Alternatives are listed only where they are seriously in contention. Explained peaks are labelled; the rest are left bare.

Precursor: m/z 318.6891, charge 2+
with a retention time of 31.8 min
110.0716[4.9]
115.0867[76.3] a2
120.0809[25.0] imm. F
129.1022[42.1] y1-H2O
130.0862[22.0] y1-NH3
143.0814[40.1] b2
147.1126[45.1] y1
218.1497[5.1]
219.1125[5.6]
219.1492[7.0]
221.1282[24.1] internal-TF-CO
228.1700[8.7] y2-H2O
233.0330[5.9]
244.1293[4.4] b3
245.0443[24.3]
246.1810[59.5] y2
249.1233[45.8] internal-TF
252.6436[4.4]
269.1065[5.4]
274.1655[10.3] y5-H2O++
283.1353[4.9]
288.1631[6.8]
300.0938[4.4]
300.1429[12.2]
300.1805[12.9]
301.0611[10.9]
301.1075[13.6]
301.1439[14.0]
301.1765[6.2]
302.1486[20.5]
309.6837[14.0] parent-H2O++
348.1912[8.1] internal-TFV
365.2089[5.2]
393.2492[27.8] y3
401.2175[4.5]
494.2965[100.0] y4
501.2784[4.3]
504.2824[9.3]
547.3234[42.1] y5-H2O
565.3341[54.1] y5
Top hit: AATFVK - 98%
Elemental formula: C30H49N7O8 | Theoretical neutral mass: 635.3643 Da | Precursor mass error: -1.0 ppm | Share of listed intensity explained: 77% | Cleavages seen: 5 of 5 | Protein match: Actin-related protein 2/3 complex subunit 1A (ARPC1A, Q92747) | Location: 98-103 | Organism: Homo sapiens | Neutral mass: 635.364 Da

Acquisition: The sample comes from Homo sapiens. The proteins underwent trypsin digestion. Ion dissociation was performed by HCD.